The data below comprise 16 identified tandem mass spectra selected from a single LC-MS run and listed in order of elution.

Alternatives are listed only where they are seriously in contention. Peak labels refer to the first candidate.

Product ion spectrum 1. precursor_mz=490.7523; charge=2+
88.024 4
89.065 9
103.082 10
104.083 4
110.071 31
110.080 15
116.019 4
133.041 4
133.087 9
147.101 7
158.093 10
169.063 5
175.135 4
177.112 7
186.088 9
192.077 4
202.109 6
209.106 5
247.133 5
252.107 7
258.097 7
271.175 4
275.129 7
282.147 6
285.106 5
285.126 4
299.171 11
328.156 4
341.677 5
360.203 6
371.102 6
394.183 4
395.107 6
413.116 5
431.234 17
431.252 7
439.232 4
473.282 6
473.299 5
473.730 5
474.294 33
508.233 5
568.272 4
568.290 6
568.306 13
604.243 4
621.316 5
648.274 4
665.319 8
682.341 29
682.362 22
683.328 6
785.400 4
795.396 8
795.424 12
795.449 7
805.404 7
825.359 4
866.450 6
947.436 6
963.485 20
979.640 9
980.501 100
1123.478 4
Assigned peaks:
ion	m/z
y3 +NAR	360.203
y4 +A	431.234
y5 +H	568.290
y6 +N	682.341
y6++	341.677
y7 +L	795.424
y8 +A	866.450
b2 +NA	186.088
b3 +L	299.171
b6 +NHA	621.316
y6-NH3	665.319
b2-NH3	169.063
b3-NH3	282.147
a2	158.093
a3	271.175
precursor	980.501
internal HANA	394.183
immonium H	110.071
Proposed peptide: NALNHANAR
Est. probability: 99%
Modified residues: none; Calculated mass: 979.4948 Da; Precursor error: -4.8 ppm; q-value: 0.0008; Precursor neutral mass: 979.490 Da

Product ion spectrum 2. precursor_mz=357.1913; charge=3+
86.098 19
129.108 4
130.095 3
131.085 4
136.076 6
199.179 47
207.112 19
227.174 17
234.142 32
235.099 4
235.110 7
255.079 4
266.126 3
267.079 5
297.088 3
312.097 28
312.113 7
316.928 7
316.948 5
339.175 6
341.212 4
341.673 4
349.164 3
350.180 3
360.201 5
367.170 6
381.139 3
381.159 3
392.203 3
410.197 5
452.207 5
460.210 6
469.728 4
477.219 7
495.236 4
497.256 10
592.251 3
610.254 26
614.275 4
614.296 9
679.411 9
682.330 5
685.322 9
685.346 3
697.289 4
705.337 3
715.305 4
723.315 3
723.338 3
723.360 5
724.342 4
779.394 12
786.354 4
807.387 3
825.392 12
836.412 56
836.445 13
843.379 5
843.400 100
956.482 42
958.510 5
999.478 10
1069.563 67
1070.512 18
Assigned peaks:
ion	m/z
y2 +SK	234.142
y3 +D	349.164
y4 +Q	477.219
y5 +H	614.296
y6 +A	685.322
y7 +T	786.354
y8 +G	843.400
y9 +I	956.482
b2 +II	227.174
b8	836.412
y4-NH3	460.210
y8-H2O	825.392
y9-H2O++	469.728
b8-NH3++	410.197
a2	199.179
precursor	1069.563
internal HQ	266.126
internal GTAH	367.170
immonium L/I	86.098
Proposed peptide: IIGTAHQDSK
Est. probability: 90%
Modified residues: none; Calculated mass: 1068.5564 Da; Precursor error: -4.0 ppm; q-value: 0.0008; Precursor neutral mass: 1068.552 Da

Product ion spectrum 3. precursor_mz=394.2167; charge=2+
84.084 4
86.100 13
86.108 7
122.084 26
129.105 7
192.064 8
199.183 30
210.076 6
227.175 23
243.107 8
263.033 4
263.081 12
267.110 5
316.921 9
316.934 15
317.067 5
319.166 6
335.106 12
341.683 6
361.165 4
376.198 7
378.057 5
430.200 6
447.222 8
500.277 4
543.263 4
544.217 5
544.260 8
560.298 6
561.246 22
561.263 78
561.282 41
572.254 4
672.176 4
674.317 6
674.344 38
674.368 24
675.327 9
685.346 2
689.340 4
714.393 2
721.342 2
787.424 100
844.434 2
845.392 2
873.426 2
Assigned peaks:
ion	m/z
y3 +GDK	319.166
y4 +Q	447.222
y5 +N	561.263
y6 +L	674.344
b2 +IL	227.175
y4-NH3	430.200
a2	199.183
Proposed peptide: ILNQGDK
Est. probability: 95%
Modified residues: none; Calculated mass: 786.4236 Da; Precursor error: -6.0 ppm; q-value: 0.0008; Precursor neutral mass: 786.419 Da

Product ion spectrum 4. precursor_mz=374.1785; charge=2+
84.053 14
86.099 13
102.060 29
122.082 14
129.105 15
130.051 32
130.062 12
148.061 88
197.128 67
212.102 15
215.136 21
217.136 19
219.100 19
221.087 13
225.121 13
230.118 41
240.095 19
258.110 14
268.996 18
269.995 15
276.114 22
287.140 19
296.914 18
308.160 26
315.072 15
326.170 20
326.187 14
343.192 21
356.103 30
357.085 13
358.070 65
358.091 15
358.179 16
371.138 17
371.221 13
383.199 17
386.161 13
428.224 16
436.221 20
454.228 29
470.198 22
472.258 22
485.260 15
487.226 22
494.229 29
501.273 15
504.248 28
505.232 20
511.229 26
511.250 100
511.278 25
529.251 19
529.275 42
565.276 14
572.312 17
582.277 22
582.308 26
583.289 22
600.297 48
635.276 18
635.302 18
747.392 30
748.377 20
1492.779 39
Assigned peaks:
ion	m/z
y1 +E	148.061
y2 +A	219.100
y3 +G	276.114
y5 +TQ	505.232
b6	600.297
y1-H2O	130.051
y3-H2O	258.110
y4-H2O	386.161
b2-H2O	225.121
b3-H2O	326.170
b4-H2O	454.228
b5-H2O	511.250
b6-H2O	582.277
a2	215.136
immonium L/I	86.099
Proposed peptide: EITQGAE
Est. probability: 85%
Next best: something else, 15%
Modified residues: none; Calculated mass: 746.3446 Da; Precursor error: -2.9 ppm; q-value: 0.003; Precursor neutral mass: 746.342 Da

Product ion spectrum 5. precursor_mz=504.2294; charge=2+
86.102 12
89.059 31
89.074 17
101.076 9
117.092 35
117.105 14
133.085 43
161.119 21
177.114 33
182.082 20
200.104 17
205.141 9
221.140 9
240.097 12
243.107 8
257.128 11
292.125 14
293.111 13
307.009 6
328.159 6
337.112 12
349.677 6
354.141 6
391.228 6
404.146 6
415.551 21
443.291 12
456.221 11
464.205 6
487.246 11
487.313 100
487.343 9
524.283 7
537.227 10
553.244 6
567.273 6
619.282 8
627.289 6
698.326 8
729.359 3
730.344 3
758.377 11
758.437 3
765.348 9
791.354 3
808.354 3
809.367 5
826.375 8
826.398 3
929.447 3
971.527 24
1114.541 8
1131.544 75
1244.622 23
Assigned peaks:
ion	m/z
y1 +Y	182.082
y6	808.354
b2 +AQ	200.104
b3 +Q	328.159
b4 +Q	456.221
b6 +NQ	698.326
b7 +Q	826.375
y2-NH3	293.111
b5-NH3	553.244
b7-NH3	809.367
Proposed peptide: AQQQNQQY
Est. probability: 90%
Modified residues: none; Calculated mass: 1006.4468 Da; Precursor error: -2.6 ppm; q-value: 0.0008; Precursor neutral mass: 1006.444 Da

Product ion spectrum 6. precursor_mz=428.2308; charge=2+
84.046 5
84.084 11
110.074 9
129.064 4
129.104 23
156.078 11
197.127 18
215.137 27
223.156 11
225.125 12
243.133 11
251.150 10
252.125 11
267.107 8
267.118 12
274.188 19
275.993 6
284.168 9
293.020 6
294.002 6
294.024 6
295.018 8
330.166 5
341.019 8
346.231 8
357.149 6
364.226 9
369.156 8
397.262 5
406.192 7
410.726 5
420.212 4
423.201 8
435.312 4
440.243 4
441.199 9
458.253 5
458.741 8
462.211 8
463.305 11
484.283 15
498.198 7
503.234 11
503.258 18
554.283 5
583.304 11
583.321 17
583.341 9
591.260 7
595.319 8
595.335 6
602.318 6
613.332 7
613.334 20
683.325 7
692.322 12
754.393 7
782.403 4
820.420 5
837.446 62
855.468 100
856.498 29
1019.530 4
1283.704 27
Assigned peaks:
ion	m/z
y1 +H	156.078
y2 +K	284.168
y3 +L	397.262
y4 +S	484.283
y5 +E	613.332
b2 +EI	243.133
y5-H2O	595.319
b2-H2O	225.125
b4-H2O	441.199
b5-H2O	554.283
a2	215.137
immonium H	110.074
Proposed peptide: EIESLKH
Est. probability: 98%
Modified residues: none; Calculated mass: 854.4498 Da; Precursor error: -3.2 ppm; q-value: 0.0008; Precursor neutral mass: 854.447 Da

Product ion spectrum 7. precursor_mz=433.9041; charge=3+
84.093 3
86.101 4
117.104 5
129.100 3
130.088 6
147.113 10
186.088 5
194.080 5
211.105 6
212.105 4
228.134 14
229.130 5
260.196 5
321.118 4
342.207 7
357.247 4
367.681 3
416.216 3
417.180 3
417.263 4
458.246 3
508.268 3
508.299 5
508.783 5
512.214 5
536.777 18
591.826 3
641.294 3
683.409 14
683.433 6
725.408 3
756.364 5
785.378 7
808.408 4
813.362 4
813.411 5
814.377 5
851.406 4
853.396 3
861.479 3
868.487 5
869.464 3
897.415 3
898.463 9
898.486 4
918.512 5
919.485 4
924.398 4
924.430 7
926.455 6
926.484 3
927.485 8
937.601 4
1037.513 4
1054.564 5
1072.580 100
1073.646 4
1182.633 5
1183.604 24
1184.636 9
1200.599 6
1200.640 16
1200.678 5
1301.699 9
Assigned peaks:
ion	m/z
y1 +K	147.113
y2 +I	260.196
y8	861.479
y9 +G	918.512
y11 +GP	1072.580
y12 +Q	1200.640
b2 +VQ	228.134
y1-NH3	130.088
y11-H2O	1054.564
y12-H2O	1182.633
y12-NH3	1183.604
y12-H2O++	591.826
b2-NH3	211.105
b9-NH3	851.406
internal QG	186.088
internal GPG	212.105
Proposed peptide: VQGPGSGRETAIK
Est. probability: 99%
Modified residues: none; Calculated mass: 1298.6943 Da; Precursor error: -2.9 ppm; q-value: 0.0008; Precursor neutral mass: 1298.690 Da

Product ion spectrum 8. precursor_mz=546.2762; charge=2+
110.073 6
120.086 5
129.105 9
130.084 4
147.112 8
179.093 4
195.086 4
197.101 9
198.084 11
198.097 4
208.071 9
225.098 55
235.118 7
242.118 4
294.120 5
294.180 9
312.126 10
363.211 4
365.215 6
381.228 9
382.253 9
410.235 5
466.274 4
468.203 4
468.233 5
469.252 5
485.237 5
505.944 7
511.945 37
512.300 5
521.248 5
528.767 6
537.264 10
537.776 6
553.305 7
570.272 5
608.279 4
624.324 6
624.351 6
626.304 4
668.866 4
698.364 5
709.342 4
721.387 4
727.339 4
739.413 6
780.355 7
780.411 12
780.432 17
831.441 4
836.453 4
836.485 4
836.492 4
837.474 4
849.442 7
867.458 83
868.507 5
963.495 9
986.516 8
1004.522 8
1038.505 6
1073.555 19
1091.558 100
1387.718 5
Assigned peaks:
ion	m/z
y1 +K	147.112
y2 +F	294.180
y3 +A	365.215
y4 +T	466.274
y5 +S	553.305
y6 +A	624.324
y8 +GV	780.432
y9 +S	867.458
y10 +H	1004.522
b2 +SH	225.098
b3 +S	312.126
b8	727.339
y1-NH3	130.084
y9-H2O	849.442
y10-H2O	986.516
b3-H2O	294.120
b6-H2O	521.248
b7-H2O	608.279
b9-H2O	780.355
a2	197.101
precursor-H2O++	537.264
immonium H	110.073
Proposed peptide: SHSGVASTAFK
Est. probability: 99%
Modified residues: none; Calculated mass: 1090.5407 Da; Precursor error: -2.6 ppm; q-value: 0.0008; Precursor neutral mass: 1090.538 Da

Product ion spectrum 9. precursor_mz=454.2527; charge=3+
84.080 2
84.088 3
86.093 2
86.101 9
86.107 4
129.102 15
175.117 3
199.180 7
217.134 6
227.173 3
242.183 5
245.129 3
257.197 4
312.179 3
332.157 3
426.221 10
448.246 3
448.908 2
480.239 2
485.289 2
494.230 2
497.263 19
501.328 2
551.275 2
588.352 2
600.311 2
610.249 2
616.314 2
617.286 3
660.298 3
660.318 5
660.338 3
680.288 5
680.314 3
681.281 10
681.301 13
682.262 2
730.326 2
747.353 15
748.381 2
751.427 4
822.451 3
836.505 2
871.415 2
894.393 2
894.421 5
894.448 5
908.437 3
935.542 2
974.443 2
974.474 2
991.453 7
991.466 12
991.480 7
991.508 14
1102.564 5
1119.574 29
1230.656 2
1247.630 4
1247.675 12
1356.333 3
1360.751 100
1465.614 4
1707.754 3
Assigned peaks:
ion	m/z
y1 +R	175.117
y2 +H	312.179
y3 +N	426.221
y4 +A	497.263
y5 +Y	660.318
y6 +S	747.353
y7 +F	894.421
y8 +P	991.480
y9 +K	1119.574
y10 +K	1247.675
b2 +IK	242.183
b8	935.542
y4-NH3	480.239
y6-NH3	730.326
y8-NH3	974.443
y9-NH3	1102.564
y9-H2O++	551.275
y10-NH3	1230.656
precursor-H2O+++	448.246
precursor	1360.751
immonium K-NH3	84.080
Proposed peptide: IKKPFSYANHR
Est. probability: 99%
Modified residues: none; Calculated mass: 1359.7412 Da; Precursor error: -3.6 ppm; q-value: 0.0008; Precursor neutral mass: 1359.736 Da

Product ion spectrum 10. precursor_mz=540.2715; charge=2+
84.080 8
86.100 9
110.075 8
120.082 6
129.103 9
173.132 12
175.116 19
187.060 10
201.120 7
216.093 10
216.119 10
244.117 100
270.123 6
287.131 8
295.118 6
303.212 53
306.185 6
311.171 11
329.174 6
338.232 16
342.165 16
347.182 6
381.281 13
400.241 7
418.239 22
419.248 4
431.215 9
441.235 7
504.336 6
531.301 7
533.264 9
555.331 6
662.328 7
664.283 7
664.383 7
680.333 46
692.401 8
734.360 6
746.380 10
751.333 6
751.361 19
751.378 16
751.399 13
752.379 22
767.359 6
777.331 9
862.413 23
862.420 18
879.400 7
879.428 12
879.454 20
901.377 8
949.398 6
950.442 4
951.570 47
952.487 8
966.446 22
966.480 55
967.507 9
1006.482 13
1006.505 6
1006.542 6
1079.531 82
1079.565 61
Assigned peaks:
ion	m/z
y1 +R	175.116
y2 +K	303.212
y3 +D	418.239
y4 +D	533.264
y5 +F	680.333
y6 +A	751.378
y7 +Q	879.428
y8 +S	966.480
b2 +IS	201.120
b3 +Q	329.174
b7	777.331
y5-H2O	662.328
y6-NH3	734.360
y7-NH3	862.413
y7-H2O++	431.215
b3-H2O	311.171
internal SQA	287.131
immonium K-NH3	84.080
immonium F	120.082
Proposed peptide: ISQAFDDKR
Est. probability: 90%
Modified residues: none; Calculated mass: 1078.5407 Da; Precursor error: -11.4 ppm; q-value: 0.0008; Precursor neutral mass: 1078.528 Da

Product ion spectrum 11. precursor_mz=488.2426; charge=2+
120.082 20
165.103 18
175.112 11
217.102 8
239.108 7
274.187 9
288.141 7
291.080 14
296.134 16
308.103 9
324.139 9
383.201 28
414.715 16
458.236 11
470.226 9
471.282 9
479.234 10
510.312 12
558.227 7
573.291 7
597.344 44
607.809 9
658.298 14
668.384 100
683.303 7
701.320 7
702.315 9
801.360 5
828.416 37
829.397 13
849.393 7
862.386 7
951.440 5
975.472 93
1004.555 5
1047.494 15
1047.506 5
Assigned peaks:
ion	m/z
y2 +VR	274.187
y4 +HV	510.312
y5 +S	597.344
y6 +A	668.384
y7 +C[+57.0215]	828.416
y7++	414.715
b2 +FC[+57.0215]	308.103
b6	702.315
b7 +V	801.360
precursor-H2O++	479.234
internal ASH	296.134
immonium F	120.082
Proposed peptide: FC[+57.0215]ASHVVR
Est. probability: 99%
Modified residues: carbamidomethylation on C2; Calculated mass: 974.4756 Da; Precursor error: -5.1 ppm; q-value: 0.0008; Precursor neutral mass: 974.471 Da

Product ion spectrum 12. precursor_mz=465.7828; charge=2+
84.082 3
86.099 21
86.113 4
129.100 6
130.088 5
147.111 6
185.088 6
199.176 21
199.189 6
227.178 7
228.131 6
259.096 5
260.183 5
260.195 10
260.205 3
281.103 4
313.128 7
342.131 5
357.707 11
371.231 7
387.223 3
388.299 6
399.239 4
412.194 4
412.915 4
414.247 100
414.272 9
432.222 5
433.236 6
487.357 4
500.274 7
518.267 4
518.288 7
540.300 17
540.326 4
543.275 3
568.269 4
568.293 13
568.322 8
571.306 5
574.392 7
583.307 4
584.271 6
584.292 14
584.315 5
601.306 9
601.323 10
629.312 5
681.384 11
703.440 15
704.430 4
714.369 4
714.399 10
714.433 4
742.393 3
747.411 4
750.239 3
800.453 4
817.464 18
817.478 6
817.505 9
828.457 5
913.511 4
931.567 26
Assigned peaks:
ion	m/z
y1 +K	147.111
y3 +LK	388.299
y4 +V	487.357
y5 +S	574.392
y6 +E	703.440
y7 +N	817.478
b2 +IN	228.131
b5 +ESV	543.275
y1-NH3	130.088
y7-NH3	800.453
immonium K-NH3	84.082
immonium L/I	86.099
Proposed peptide: INESVLKK
Est. probability: 90%
Modified residues: none; Calculated mass: 929.5546 Da; Precursor error: -3.8 ppm; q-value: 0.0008; Precursor neutral mass: 929.551 Da

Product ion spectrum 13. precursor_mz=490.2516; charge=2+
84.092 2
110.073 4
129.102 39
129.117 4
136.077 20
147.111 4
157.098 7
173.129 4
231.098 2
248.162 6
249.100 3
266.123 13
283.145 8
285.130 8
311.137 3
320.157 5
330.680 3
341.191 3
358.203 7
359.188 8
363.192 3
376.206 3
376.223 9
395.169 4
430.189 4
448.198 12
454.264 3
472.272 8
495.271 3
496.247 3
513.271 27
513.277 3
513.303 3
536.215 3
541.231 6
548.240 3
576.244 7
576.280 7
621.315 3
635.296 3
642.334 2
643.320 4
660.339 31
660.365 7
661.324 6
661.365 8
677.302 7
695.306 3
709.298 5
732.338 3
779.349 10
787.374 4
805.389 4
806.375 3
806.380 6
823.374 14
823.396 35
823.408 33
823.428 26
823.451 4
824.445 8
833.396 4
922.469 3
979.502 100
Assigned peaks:
ion	m/z
y1 +K	147.111
y2 +T	248.162
y3 +Q	376.223
y4 +H	513.277
y5 +F	660.339
y5++	330.680
y6 +Y	823.408
y7 +V	922.469
b2 +GV	157.098
b3 +Y	320.157
b6 +FHQ	732.338
b7 +T	833.396
y3-H2O	358.203
y3-NH3	359.188
y4-H2O	495.271
y4-NH3	496.247
y5-H2O	642.334
y5-NH3	643.320
y6-H2O	805.389
y6-NH3	806.380
a2	129.102
precursor	979.502
internal YFH	448.198
immonium H	110.073
immonium Y	136.077
Proposed peptide: GVYFHQTK
Est. probability: 99%
Modified residues: none; Calculated mass: 978.4923 Da; Precursor error: -3.7 ppm; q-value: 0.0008; Precursor neutral mass: 978.489 Da

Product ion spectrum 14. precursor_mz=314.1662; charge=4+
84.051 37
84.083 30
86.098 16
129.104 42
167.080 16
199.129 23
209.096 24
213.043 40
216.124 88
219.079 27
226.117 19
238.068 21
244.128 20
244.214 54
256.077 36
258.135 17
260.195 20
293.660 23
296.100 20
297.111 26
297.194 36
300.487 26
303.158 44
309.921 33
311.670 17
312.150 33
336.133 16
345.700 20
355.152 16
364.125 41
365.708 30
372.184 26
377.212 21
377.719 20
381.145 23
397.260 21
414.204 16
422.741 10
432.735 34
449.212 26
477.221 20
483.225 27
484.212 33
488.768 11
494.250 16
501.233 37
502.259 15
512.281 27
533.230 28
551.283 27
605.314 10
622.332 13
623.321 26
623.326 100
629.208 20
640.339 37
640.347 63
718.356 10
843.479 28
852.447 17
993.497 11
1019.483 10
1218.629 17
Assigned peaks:
ion	m/z
y2 +LK	260.195
y3 +H	397.260
y3++	199.129
y4 +D	512.281
y5 +Q	640.339
y6++ +I	377.212
b2 +DK	244.128
b3 +Q	372.184
b4 +E	501.233
y5-H2O	622.332
y5-NH3	623.321
y5-H2O++	311.670
y7-H2O++	432.735
y8-NH3	993.497
b2-H2O	226.117
b4-H2O	483.225
b4-NH3	484.212
immonium L/I	86.098
Proposed peptide: DKQEIQDHLK
Est. probability: 99%
Modified residues: none; Calculated mass: 1252.6412 Da; Precursor error: -4.4 ppm; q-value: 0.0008; Precursor neutral mass: 1252.636 Da

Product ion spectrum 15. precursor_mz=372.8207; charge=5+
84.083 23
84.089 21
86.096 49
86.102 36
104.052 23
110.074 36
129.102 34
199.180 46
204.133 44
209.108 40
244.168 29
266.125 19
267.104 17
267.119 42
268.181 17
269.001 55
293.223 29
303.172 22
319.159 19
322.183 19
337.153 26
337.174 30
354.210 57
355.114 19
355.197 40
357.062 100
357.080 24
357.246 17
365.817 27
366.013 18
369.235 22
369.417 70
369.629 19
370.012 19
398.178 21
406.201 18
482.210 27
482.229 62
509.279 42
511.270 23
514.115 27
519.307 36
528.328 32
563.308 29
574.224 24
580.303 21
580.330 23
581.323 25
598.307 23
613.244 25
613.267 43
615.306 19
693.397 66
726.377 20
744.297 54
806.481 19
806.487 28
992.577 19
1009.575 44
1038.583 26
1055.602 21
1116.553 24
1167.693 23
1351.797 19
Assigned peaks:
ion	m/z
y2 +PK	244.168
y4 +HQ	509.279
y5 +A	580.330
y6 +L	693.397
y7 +L	806.487
b10	1167.693
b12 +LA	1351.797
y1-H2O	129.102
y3-H2O	354.210
y3-NH3	355.197
b2-NH3	268.181
b4-NH3	511.270
b6-NH3	726.377
precursor-NH3^5	369.417
immonium L/I	86.096
Proposed peptide: KRNESKPTILLAHQPK
Est. probability: 90%
Modified residues: none; Calculated mass: 1859.0741 Da; Precursor error: -3.8 ppm; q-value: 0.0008; Precursor neutral mass: 1859.067 Da

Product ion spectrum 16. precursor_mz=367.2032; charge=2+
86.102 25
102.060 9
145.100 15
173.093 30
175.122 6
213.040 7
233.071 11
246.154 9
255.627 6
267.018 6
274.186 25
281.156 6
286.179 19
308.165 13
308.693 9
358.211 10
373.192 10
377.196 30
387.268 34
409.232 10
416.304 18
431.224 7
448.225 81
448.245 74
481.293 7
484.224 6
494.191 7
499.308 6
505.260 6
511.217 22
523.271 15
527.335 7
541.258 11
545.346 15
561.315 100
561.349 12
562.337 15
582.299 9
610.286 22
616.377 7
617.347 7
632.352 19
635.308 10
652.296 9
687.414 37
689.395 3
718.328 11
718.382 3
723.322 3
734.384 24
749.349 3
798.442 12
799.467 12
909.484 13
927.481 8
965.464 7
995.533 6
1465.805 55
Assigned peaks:
ion	m/z
y1 +R	175.122
y2 +A	246.154
y3 +M	377.196
y4 +A	448.225
y5 +I	561.315
y6 +A	632.352
b2 +TA	173.093
b3 +I	286.179
y6-NH3++	308.165
Proposed peptide: TAIAMAR
Est. probability: 99%
Modified residues: none; Calculated mass: 732.3952 Da; Precursor error: -4.6 ppm; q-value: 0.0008; Precursor neutral mass: 732.392 Da

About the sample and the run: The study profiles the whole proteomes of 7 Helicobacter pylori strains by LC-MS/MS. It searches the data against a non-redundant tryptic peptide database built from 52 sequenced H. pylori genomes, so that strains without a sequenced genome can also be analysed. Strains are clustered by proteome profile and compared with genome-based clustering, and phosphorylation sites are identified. Recorded for this sample: organism: Helicobacter pylori. Enzyme used for proteolysis: trypsin.